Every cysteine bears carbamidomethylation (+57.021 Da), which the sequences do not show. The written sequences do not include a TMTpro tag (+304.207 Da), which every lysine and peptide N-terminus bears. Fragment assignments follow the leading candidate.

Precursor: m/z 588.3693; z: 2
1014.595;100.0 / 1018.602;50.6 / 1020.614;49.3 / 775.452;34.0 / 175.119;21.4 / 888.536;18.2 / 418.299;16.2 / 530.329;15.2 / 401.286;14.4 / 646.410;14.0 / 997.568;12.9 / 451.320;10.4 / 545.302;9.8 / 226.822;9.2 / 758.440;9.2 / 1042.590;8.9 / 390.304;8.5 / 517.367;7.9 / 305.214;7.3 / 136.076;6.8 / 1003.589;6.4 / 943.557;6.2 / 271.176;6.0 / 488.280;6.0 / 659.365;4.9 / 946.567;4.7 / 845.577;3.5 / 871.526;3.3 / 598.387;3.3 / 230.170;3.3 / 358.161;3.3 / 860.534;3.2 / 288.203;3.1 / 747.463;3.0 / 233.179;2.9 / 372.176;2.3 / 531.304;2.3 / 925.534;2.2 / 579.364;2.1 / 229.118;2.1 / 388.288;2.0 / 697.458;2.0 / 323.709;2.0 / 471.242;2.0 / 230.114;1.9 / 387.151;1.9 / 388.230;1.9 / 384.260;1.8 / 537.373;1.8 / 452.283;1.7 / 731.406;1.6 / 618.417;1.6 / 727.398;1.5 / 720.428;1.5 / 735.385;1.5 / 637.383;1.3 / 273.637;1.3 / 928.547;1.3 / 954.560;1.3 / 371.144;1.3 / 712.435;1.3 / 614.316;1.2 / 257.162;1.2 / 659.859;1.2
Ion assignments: y1 = 175.12, y2 = 288.20, y3 = 401.29, y4 = 530.33, y5 = 659.37, y6 = 758.44, b1 = 418.30, b2 = 517.37, b3 = 646.41, b4 = 775.45, b5 = 888.54, y2-17 = 271.18, y3-17 = 384.26, a1 = 390.30, a3 = 618.42, precursor-18^2+ = 579.36, int(VEE) = 358.16, int(EEL) = 372.18, int(VEEL) = 471.24, tag ion = 305.21
Likeliest peptide: IVEELLR [high]
Molecular formula: C47[13C]7H95N11[15N]2O15; Calculated mass: 1174.7246 Da; Mass error: -0.5 ppm; Matched intensity: 36%; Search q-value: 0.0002

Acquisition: Digested with trypsin. Instrument: Orbitrap Fusion Lumos.